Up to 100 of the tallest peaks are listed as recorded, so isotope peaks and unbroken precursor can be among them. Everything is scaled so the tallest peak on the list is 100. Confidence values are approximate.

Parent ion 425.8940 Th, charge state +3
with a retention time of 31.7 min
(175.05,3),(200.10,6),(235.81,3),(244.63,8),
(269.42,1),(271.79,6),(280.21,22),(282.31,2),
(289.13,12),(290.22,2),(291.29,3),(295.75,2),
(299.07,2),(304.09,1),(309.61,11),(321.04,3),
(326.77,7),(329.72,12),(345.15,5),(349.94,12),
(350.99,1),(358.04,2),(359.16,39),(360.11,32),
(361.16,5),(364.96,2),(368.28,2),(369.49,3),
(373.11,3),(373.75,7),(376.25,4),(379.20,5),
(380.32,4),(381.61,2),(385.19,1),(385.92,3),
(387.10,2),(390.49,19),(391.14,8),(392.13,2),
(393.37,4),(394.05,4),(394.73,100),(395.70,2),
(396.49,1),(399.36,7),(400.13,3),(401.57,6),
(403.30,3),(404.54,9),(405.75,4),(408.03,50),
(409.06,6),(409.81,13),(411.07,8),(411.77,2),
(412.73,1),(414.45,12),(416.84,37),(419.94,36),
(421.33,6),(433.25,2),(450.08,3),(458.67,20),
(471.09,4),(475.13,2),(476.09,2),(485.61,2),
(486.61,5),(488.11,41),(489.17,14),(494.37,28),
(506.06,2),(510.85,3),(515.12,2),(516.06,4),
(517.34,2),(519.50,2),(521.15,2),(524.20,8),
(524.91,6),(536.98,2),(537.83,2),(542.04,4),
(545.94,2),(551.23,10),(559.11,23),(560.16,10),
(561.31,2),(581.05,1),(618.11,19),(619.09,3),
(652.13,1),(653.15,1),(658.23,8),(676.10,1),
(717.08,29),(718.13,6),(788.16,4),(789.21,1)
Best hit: [TMT6plex]-QMEVAQANR (99%)
Modified residues: a TMT 6/10/11-plex tag on the N-terminus
Chemical formula: C49[13C]4H91N16[15N]O17S
Intensity explained: 52%
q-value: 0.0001
From protein: Dynactin subunit 1 (Dctn1, O08788)
Position in protein: 575-583
Organism: Mus musculus
Precursor neutral mass: 1274.660 Da
What each peak is:
175.05: y1
244.63: y4^2
280.21: y5^2
289.13: y2
309.61: b3^2
329.72: y6^2
358.04: b1
359.16: b4^2
360.11: y3
361.16: y3 isotope
394.05: y7^2
394.73: b5^2
419.94: p-H2O^3
458.67: b6^2
488.11: y4
494.37: b7^2
551.23: b8^2
559.11: y5
560.16: y5 isotope
618.11: b3
619.09: b3 isotope
658.23: y6

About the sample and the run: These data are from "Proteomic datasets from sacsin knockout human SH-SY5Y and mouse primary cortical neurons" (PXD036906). The sample analysed here came from Mus musculus. Protease for the digest: trypsin. Fragmentation was carried out by CID. MS2 resolution: low (0.5 m/z tolerance).